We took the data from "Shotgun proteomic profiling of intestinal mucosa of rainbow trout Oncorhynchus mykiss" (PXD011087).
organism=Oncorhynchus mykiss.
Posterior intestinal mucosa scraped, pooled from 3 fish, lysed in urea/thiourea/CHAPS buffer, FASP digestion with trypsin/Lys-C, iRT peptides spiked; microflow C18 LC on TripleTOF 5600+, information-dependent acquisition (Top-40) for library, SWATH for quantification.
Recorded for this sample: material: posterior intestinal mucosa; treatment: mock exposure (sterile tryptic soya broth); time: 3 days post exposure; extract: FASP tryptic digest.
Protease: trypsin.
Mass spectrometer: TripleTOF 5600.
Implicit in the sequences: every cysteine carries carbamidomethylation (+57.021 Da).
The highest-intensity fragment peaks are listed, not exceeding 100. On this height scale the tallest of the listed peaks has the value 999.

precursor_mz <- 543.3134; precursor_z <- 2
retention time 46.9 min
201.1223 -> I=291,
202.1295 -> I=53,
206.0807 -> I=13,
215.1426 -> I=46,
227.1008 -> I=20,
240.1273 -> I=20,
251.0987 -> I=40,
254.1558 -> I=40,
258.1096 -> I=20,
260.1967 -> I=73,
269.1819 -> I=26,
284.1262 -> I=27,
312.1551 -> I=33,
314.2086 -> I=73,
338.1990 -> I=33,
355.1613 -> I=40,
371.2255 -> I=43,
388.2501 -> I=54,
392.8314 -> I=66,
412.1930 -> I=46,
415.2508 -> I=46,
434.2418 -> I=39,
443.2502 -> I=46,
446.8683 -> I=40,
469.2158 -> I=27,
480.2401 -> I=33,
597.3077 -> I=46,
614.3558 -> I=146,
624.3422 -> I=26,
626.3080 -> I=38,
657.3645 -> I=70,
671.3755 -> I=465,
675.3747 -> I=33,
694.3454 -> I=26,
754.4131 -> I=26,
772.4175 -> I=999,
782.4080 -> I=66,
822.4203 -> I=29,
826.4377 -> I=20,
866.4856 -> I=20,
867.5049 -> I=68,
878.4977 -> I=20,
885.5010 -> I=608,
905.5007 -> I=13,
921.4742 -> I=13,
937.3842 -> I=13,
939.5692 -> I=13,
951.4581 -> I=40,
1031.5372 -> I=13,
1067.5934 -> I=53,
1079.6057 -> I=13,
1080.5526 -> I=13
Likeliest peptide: SLLTGPEQLK
ID confidence: secure, 99%
Formula: C48H84N12O16; Monoisotopic mass: 1084.6128 Da; Precursor mass error: -0.5 ppm; Cleavages seen: 6 of 9; Measured neutral mass: 1084.612 Da; Residues the ladder does not order: S1-L2, P6-E7, L9-K10
Fragment ions:
y2	260.1967
y3	388.2501
y5	614.3558
y6	671.3755
y7	772.4175
y8	885.5010
y8^2+	443.2502
b2	201.1223
b3	314.2086
b4	415.2508
b8	826.4377
y3-NH3	371.2255
y7-H2O	754.4131
y8-H2O	867.5049
y8-H2O^2+	434.2418
int(PE)	227.1008
int(EQ)	258.1096
int(PEQ)	355.1613